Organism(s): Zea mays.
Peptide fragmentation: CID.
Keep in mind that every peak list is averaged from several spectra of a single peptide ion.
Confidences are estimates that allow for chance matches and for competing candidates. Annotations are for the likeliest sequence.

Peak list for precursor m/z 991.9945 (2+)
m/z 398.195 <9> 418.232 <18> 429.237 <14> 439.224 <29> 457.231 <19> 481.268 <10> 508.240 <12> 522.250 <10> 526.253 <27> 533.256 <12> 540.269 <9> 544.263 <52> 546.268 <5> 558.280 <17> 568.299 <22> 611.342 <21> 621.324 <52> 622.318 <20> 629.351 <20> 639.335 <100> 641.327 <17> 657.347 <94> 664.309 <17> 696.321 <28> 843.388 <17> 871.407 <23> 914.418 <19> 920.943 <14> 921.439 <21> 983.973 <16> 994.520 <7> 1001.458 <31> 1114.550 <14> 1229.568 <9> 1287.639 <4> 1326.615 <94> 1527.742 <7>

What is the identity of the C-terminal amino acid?
R = arginine.

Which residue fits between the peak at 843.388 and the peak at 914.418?
The interval measures 71.030 and matches alanine (A), residue mass 71.037.

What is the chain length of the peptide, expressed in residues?
Peptide length = 20 residues.

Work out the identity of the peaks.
{"418.232": "y4", "533.256": "y5 +D", "696.321": "y6 +Y", "843.388": "y7 +F", "914.418": "y8 +A", "1001.458": "y9 +S", "1114.550": "y10 +L", "1229.568": "y11 +D", "1326.615": "y12 +P", "871.407": "y17++", "920.943": "y18++ +V", "457.231": "b6", "544.263": "b7 +S", "657.347": "b8 +L", "1287.639": "b14", "439.224": "b6-H2O", "526.253": "b7-H2O", "639.335": "b8-H2O", "429.237": "a6", "629.351": "a8", "921.439": "y18++ iso1"}

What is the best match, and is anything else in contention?
AAVGSASLPDLSAFYDVGSR
Estimated confidence: very high, 99%